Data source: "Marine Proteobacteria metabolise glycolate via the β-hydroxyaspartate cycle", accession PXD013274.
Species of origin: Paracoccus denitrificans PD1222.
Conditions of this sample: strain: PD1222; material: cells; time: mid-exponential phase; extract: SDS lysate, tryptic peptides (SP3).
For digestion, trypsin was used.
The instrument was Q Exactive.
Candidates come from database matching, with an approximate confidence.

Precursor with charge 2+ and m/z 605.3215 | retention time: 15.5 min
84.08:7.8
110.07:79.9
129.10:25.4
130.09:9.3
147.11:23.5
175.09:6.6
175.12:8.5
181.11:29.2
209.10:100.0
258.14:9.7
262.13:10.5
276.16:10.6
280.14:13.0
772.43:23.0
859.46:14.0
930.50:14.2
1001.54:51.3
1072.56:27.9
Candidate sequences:
#1 HAAASPATGLASR: almost certain
Modifications: none; Molecular formula: C50H84N18O17; Calculated mass: 1208.6262 Da; Error: +1.9 ppm; Cleavages seen: 6 of 12; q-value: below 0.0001; Stretches of unproven order: P6-S12
Fragment ions:
y1 +R 175.12
y8 772.43
y9 +S 859.46
y10 +A 930.50
y11 +A 1001.54
y12 +A 1072.56
b2 +HA 209.10
b3 +A 280.14
b3-H2O 262.13
a2 181.11
Imm-H 110.07